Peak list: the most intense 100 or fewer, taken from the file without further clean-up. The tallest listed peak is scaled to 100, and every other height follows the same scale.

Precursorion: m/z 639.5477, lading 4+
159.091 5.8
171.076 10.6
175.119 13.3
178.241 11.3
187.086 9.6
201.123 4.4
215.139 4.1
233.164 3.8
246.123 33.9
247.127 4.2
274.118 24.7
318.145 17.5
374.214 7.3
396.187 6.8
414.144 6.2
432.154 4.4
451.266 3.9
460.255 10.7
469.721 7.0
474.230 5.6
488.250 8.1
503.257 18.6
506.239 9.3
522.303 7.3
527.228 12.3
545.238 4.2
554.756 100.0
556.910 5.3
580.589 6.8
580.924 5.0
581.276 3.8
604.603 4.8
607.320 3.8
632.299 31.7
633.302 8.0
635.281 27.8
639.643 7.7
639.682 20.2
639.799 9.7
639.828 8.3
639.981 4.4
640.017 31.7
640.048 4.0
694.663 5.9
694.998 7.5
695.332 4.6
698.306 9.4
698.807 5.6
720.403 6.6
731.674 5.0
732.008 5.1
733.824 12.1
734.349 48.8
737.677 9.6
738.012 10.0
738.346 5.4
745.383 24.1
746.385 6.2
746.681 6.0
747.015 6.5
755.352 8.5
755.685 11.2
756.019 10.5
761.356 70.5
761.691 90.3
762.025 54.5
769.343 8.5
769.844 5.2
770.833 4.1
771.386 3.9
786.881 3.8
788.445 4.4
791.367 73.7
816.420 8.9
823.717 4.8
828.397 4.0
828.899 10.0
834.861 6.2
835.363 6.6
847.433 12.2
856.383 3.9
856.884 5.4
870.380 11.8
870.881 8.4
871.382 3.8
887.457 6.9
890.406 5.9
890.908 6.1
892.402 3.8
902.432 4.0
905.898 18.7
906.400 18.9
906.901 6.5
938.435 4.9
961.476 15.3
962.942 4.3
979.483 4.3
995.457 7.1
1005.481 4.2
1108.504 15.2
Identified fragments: y1 +R at 175.119, y3 +AQ at 374.214, y4 +E at 503.257, y5 +E at 632.299, y6 +L at 745.383, y7 +A at 816.420, y8 +A at 887.457, y18(3+) at 694.663, y19(3+) +E at 737.677, y20(3+) +A at 761.356, b2 +SW at 274.118, b13(2+) at 770.833, b14(2+) +Q at 834.861, b14(3+) at 556.910, b15(2+) +A at 870.380, b15(3+) at 580.589, b16(2+) +A at 905.898, a2 at 246.123, int. TV at 201.123, imm W at 159.091, a2 iso1 at 247.127, b15(3+) iso1 at 580.924, y5 iso1 at 633.302, y18(3+) iso1 at 694.998, y18(3+) iso2 at 695.332, y19(3+) iso1 at 738.012, y19(3+) iso2 at 738.346, y6 iso1 at 746.385, y20(3+) iso1 at 761.691, y20(3+) iso2 at 762.025, b14(2+) iso1 at 835.363, b15(2+) iso1 at 870.881, b15(2+) iso2 at 871.382, b16(2+) iso1 at 906.400, b16(2+) iso2 at 906.901
First choice: SWAEDEKQKAETVQAALEEAQR with a calcium ion in place of two protons (+37.947 Da) (unlocalised)
Confidence in the match: 0.90
Next best: none found
Species: Homo sapiens; Precursor neutral mass: 2554.162 Da

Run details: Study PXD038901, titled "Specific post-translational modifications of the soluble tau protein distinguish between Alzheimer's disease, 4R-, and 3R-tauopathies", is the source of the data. The origin of the sample is Homo sapiens. Digestion was done with trypsin. Acquisition: HCD on Orbitrap Fusion Lumos.